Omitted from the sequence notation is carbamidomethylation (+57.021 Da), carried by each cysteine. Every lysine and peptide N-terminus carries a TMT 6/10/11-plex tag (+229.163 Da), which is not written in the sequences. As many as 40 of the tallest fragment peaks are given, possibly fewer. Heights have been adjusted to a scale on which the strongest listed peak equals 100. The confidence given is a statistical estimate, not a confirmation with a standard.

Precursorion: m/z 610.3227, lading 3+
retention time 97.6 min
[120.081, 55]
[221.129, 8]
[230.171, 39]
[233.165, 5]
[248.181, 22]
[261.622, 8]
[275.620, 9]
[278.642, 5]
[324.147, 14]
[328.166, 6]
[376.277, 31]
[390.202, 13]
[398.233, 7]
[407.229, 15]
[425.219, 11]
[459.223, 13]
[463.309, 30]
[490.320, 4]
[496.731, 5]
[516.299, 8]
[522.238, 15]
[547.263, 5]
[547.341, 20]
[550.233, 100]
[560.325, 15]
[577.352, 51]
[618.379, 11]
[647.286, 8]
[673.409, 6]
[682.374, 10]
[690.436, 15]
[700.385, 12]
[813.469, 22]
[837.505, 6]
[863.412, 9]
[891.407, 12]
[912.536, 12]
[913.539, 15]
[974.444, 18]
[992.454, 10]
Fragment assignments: y1 +K (376.277); y2 +S (463.309); y3 +N (577.352); y4 +L (690.436); y5 +F (837.505); b1 +C (390.202); b2 +C (550.233); b3 +P (647.286); b5 +PF (891.407); b6 +T (992.454); y3-NH3 (560.325); y4-NH3 (673.409); b6-H2O (974.444); a2 (522.238); a5 (863.412); imm(F) (120.081); cleaved tag (230.171)
Rank 1: CCPPFTFLNSK
Chance of being right: 99%
PTMs: only the fixed ones
Molecular formula: C77[13C]8H131N17[15N]2O21S2
Calculated monoisotopic mass: 1827.9417 Da
Precursor mass error: +2.5 ppm
Share of listed intensity explained: 64%
Cleavages seen: 9 of 10
Species: Mus musculus
Precursor neutral mass: 1827.946 Da

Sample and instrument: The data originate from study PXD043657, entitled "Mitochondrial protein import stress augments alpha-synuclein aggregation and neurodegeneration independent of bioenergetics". The sample material stems from Mus musculus. Sample details: material: spinal cord, Triton X-100 insoluble fraction; extract: 0.5% Triton X-100 insoluble fraction. Digested with trypsin. Recorded on Orbitrap Fusion Lumos.